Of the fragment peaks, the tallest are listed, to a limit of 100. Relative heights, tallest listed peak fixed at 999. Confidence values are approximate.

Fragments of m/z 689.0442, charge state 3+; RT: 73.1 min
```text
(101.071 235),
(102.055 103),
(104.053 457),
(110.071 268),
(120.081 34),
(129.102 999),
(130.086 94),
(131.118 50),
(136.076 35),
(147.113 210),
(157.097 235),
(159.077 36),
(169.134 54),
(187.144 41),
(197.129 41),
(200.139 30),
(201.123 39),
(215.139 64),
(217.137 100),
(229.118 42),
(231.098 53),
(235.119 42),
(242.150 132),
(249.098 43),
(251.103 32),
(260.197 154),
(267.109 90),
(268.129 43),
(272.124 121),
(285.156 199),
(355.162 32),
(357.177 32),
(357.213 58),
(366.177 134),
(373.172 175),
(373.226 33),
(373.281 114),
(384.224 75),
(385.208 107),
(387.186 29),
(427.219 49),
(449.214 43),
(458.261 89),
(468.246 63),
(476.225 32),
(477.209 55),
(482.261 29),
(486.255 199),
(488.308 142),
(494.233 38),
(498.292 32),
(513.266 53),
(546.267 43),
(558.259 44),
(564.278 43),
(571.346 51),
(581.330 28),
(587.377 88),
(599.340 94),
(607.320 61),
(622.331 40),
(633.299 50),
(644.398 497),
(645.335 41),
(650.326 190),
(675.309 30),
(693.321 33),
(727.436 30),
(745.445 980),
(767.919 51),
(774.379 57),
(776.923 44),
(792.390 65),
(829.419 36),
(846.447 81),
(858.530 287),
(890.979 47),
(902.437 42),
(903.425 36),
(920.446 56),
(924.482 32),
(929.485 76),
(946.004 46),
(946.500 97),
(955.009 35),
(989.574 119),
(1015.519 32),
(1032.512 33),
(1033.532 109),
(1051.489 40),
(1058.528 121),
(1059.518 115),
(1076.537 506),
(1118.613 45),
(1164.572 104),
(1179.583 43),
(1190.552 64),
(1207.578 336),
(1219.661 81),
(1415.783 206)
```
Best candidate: [Carbamyl]-IQVEHPVTEMITGVDLIK
Confidence: 0.85
Lower-ranked matches: n/a
Mods: carbamylation on the N-terminus
Molecular formula: C91H153N23O29S
Calculated mass: 2064.0925 Da
Error: +8.8 ppm
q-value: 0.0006
Measured neutral mass: 2064.111 Da
Residues whose order the peaks leave open: P6-V7
Ion assignments: 101.071 [Q immonium], 102.055 [E immonium], 104.053 [M immonium], 110.071 [H immonium], 129.102 [a1], 130.086 [y1-NH3], 147.113 [y1], 157.097 [b1], 159.077 [TG internal], 169.134 [PV-CO internal], 187.144 [y3^2], 197.129 [PV internal], 201.123 [VT internal], 215.139 [IT internal], 229.118 [VE internal], 231.098 [TE internal], 235.119 [HP internal], 249.098 [EH-H2O internal], 260.197 [y2], 267.109 [EH internal], 268.129 [b2-NH3], 272.124 [GVD internal], 285.156 [b2], 357.177 [QVE internal], 366.177 [VEH internal], 373.172 [TGVD internal], 373.226 [y7^2], 373.281 [y3], 384.224 [b3], 385.208 [GVDL internal], 427.219 [PVTE internal], 488.308 [y4], 494.233 [QVEH internal], 513.266 [b4], 558.259 [PVTEM internal], 587.377 [y5], 622.331 [a5], 633.299 [b5-NH3], 644.398 [y6], 650.326 [b5], 727.436 [y7-H2O], 745.445 [y7], 767.919 [y14-H2O^2], 776.923 [y14^2], 829.419 [b7-NH3], 846.447 [b7], 858.530 [y8], 890.979 [y16^2], 929.485 [b8-H2O], 946.004 [y17-H2O^2], 946.500 [y17-NH3^2], 955.009 [y17^2], 989.574 [y9], 1058.528 [b9-H2O], 1059.518 [b9-NH3], 1076.537 [b9], 1118.613 [y10], 1179.583 [a10], 1190.552 [b10-NH3], 1207.578 [b10], 1219.661 [y11], 1415.783 [y13]

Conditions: Proteins were cut into peptides with trypsin. Fragmented by HCD.